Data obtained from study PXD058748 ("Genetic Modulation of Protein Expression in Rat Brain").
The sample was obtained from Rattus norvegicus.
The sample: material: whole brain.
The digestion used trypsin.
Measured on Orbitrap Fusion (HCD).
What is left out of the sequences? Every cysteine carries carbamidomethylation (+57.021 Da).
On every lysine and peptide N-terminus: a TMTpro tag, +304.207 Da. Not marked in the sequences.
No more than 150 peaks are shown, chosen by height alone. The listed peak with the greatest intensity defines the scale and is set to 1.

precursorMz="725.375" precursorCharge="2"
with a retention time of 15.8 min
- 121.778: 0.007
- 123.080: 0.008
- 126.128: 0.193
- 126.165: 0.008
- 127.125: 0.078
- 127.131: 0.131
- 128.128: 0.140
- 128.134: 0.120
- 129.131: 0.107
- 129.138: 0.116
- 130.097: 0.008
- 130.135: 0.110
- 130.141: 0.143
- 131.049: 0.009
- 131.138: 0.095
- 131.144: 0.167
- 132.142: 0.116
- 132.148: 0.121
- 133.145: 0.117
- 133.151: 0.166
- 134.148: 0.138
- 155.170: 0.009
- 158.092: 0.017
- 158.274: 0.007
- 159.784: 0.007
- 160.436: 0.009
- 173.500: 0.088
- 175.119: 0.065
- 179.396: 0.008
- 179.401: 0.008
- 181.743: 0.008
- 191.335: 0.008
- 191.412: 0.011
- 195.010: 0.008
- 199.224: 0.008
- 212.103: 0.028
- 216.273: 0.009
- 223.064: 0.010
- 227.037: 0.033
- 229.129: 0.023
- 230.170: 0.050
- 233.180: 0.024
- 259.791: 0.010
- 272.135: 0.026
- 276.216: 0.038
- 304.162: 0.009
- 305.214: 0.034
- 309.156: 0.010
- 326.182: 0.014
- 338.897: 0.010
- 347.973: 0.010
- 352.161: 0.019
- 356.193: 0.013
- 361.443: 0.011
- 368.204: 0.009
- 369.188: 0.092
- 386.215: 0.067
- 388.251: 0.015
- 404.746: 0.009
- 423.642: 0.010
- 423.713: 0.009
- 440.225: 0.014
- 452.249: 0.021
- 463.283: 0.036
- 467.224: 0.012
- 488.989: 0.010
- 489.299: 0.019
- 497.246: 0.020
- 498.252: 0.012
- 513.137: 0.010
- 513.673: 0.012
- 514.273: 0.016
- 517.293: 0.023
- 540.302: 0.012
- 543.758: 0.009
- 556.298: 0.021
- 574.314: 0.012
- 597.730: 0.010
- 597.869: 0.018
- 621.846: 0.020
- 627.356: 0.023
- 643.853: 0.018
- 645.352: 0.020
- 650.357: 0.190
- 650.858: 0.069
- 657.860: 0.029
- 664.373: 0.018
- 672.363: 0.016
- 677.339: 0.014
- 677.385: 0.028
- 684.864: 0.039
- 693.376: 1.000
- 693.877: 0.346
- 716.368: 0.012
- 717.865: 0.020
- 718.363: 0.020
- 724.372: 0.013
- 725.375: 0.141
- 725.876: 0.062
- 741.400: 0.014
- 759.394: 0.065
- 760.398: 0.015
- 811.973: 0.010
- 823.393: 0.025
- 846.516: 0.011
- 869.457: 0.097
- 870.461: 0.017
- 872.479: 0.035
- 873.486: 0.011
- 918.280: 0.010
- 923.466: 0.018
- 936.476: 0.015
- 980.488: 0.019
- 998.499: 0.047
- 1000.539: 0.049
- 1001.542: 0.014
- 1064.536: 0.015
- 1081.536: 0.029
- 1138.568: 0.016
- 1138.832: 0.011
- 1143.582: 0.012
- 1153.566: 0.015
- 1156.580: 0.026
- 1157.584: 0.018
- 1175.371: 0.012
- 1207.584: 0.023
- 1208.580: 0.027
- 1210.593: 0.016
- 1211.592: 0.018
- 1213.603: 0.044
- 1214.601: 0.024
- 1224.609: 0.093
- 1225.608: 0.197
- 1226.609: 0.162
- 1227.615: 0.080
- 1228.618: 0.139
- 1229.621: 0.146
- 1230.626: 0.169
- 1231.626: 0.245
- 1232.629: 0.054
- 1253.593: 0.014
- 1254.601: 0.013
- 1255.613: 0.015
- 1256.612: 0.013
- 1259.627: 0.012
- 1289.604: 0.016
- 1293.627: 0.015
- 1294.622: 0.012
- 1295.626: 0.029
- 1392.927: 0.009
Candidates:
1. M[Oxidation]EGANIQPNR | 90%
Modified residues: oxidation on M1; Molecular formula: C53[13C]7H101N17[15N]2O20S; Monoisotopic mass: 1448.7367 Da; Share of listed intensity explained: 60%; Measured neutral mass: 1448.735 Da; Order not fixed by the main ion series: G3-A4, P8-N9
What each peak is: 126.128 [reporter], 127.125 [reporter], 127.131 [reporter], 128.128 [reporter], 128.134 [reporter], 129.131 [reporter], 129.138 [reporter], 130.135 [reporter], 130.141 [reporter], 131.138 [reporter], 131.144 [reporter], 132.142 [reporter], 132.148 [reporter], 133.145 [reporter], 133.151 [reporter], 134.148 [reporter], 158.092 [y1-17], 175.119 [y1], 272.135 [y2-17], 305.214 [cleaved tag], 368.204 [y3-18], 369.188 [y3-17], 386.215 [y3], 452.249 [b1], 497.246 [y4-17], 498.252 [y4-17 isotope], 514.273 [y4], 517.293 [b2-64], 574.314 [b3-64], 627.356 [y5], 645.352 [b4-64], 693.376 [parent-64^2+], 693.877 [parent-64^2+ isotope], 716.368 [parent-18^2+], 725.375 [parent^2+], 725.876 [parent^2+ isotope], 741.400 [y6], 759.394 [b5-64], 760.398 [b5-64 isotope], 823.393 [b5], 869.457 [y8], 870.461 [y8 isotope], 872.479 [b6-64], 873.486 [b6-64 isotope], 936.476 [b6], 980.488 [y9-18], 998.499 [y9], 1000.539 [b7-64], 1001.542 [b7-64 isotope], 1064.536 [b7], 1143.582 [b8-18]